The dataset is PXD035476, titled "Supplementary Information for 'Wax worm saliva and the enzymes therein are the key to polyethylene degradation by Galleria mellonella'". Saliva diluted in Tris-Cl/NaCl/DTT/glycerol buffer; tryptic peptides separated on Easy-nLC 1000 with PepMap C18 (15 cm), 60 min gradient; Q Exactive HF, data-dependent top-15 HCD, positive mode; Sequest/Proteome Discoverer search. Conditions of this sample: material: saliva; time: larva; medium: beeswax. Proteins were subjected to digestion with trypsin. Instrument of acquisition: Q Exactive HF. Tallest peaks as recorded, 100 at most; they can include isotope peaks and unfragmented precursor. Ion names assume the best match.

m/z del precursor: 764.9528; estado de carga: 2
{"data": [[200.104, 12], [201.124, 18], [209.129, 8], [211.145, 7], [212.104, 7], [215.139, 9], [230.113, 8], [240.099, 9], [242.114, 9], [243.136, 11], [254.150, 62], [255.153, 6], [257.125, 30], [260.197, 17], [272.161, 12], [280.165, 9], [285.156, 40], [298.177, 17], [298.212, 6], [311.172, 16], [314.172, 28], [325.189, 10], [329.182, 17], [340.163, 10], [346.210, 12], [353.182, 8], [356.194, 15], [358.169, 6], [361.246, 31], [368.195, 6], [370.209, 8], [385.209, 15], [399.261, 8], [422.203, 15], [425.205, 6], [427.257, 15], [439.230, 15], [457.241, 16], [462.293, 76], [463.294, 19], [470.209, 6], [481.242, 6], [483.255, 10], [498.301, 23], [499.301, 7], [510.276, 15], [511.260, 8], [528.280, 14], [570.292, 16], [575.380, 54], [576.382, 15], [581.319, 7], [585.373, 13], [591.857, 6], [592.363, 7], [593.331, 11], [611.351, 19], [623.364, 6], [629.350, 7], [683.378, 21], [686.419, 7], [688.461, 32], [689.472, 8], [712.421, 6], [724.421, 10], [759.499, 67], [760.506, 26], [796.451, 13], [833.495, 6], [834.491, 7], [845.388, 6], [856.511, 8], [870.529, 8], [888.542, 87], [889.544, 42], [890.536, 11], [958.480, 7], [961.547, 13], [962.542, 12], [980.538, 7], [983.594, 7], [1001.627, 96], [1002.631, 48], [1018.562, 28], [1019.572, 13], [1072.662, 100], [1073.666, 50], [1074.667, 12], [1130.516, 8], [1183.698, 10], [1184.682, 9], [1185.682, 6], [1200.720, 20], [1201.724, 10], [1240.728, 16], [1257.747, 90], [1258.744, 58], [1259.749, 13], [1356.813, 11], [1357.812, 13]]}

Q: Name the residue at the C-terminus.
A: Lysine, K.

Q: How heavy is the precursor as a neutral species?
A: 1527.891 Da, i.e. (m/z − 1.00728) × 2.

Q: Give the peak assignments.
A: y10 1072.662 | y9 1001.627 | y12 1257.747 | y8 888.542 | y4 462.293 | y7 759.499 | b3-18 254.150 | y12 iso1 1258.744 | y5 575.380 | y10 iso1 1073.666 | y9 iso1 1002.631 | y8 iso1 889.544 | int(VGQ) 285.156 | y6 688.461 | y3 361.246 | int(GQA) 257.125 | int(ALE) 314.172 | y7 iso1 760.506 | y11 1200.720 | y4 iso1 463.294 | int(TV) 201.124 | y2 260.197 | b4 329.182 | b4-18 311.172 | b5 457.241 | int(LEAI) 427.257 | y5 iso1 576.382 | int(ALEA) 385.209 | b5-18 439.230 | int(VGQA) 356.194 | b6 528.280 | y13 iso1 1357.812 | y12 iso2 1259.749 | b3 272.161 | y10 iso2 1074.667 | int(QA) 200.104 | y13 1356.813 | int(LE) 243.136 | y11-17 1183.698 | y11 iso1 1201.724 | int(IT) 215.139 | y8-18 870.529 | int(AIIT) 399.261 | int(GQAL) 370.209 | y11-18^2 iso1 592.363 | int(AII) 298.212 | y11-18^2 591.857 | b3-18 iso1 255.153

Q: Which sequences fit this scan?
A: ATVGQALEAIITTIK
Match confidence: high

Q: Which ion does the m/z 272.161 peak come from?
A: At m/z 272.161 the ion is b3, which denotes the first 3 residues (ATV), charge 1+.

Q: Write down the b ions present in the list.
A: b3, b4, b5 and b6.

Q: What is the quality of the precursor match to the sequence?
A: A theoretical m/z of 764.9509 puts the error at +2.5 ppm.